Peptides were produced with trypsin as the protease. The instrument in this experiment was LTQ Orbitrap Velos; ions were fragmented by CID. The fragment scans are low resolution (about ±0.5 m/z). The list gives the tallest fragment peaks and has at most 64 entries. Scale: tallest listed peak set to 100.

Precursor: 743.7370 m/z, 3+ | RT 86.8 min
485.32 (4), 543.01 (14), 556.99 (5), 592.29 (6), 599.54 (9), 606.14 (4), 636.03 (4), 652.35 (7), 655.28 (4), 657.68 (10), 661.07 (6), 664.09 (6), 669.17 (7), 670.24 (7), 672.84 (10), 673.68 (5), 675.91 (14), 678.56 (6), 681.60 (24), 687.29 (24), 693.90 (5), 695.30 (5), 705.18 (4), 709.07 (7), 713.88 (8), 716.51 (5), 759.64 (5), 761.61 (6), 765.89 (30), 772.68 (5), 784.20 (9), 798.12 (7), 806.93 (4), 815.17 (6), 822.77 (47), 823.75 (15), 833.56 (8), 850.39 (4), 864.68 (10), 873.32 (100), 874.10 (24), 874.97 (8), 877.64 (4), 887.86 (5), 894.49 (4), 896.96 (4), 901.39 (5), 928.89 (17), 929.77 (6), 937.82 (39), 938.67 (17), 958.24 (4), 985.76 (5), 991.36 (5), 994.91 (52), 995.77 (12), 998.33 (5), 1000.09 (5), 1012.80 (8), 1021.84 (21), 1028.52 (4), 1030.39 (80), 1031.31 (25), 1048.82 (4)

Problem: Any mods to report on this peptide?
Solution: Nope.

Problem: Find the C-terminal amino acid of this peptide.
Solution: Lysine [K].

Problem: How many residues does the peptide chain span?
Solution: It has 21 residues.

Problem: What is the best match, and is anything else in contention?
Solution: AVANETNANFISVRGPQLLSK
Est. probability: 99%

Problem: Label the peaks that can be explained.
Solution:
873.32,y16++
1030.39,y19++
994.91,y18++
822.77,y15++
937.82,y17++
765.89,y14++
687.29,y19+++
543.01,y10++
672.84,y12++
599.54,y11++
485.32,b5